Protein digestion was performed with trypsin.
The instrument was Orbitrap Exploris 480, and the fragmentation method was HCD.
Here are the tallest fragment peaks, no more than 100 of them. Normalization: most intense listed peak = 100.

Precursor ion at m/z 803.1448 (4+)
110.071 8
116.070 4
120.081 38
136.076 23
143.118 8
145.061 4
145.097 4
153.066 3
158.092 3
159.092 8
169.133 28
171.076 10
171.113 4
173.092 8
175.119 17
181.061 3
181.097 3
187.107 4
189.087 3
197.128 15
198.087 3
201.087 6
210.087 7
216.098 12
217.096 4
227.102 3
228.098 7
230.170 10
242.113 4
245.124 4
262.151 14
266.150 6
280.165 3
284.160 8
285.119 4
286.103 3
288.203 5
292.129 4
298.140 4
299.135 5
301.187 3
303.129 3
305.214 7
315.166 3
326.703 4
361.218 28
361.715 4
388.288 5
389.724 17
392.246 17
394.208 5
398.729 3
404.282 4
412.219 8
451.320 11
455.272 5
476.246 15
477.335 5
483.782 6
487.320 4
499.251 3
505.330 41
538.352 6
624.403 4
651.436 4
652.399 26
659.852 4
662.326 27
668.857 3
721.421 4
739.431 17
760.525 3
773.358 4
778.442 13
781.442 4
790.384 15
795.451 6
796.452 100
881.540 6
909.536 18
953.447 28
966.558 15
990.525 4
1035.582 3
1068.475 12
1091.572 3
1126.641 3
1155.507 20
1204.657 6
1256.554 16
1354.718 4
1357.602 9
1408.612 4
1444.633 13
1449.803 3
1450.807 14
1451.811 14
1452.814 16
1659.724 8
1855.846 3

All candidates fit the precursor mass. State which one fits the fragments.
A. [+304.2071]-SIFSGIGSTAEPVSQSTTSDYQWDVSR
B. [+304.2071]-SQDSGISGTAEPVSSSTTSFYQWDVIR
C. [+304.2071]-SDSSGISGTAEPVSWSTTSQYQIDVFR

[+304.2071]-SIFSGIGSTAEPVSQSTTSDYQWDVSR, labeled A.

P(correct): 99%
Fragment matches: 120.081 = imm. F | 136.076 = imm. Y | 143.118 = int. GI-CO | 145.061 = int. SG | 145.097 = int. TA-CO | 158.092 = y1-NH3 | 159.092 = imm. W | 169.133 = int. PV-CO | 171.076 = int. ST-H2O | 171.113 = int. GI | 173.092 = int. TA | 175.119 = y1 | 187.107 = int. VS | 189.087 = int. ST | 197.128 = int. PV | 198.087 = int. SQ-H2O | 201.087 = int. AE | 216.098 = int. SQ | 227.102 = int. EP | 245.124 = y2-NH3 | 262.151 = y2 | 266.150 = int. PVS-H2O | 284.160 = int. PVS | 285.119 = int. SQS-H2O | 292.129 = int. YQ | 298.140 = int. AEP | 303.129 = int. SQS | 305.214 = tag ion | 315.166 = int. VSQ | 361.218 = y3 | 392.246 = b1 | 412.219 = int. PVSQ | 476.246 = y4 | 477.335 = a2 | 487.320 = b2-H2O | 499.251 = int. PVSQS | 505.330 = b2 | 624.403 = a3 | 652.399 = b3 | 662.326 = y5 | 721.421 = b4-H2O | 739.431 = b4 | 773.358 = y6-NH3 | 778.442 = b5-H2O | 790.384 = y6 | 796.452 = b5 | 881.540 = a6 | 909.536 = b6 | 953.447 = y7 | 966.558 = b7 | 1035.582 = b8-H2O | 1068.475 = y8 | 1155.507 = y9 | 1256.554 = y10 | 1354.718 = b11 | 1357.602 = y11 | 1444.633 = y12 | 1659.724 = y14 | 1855.846 = y16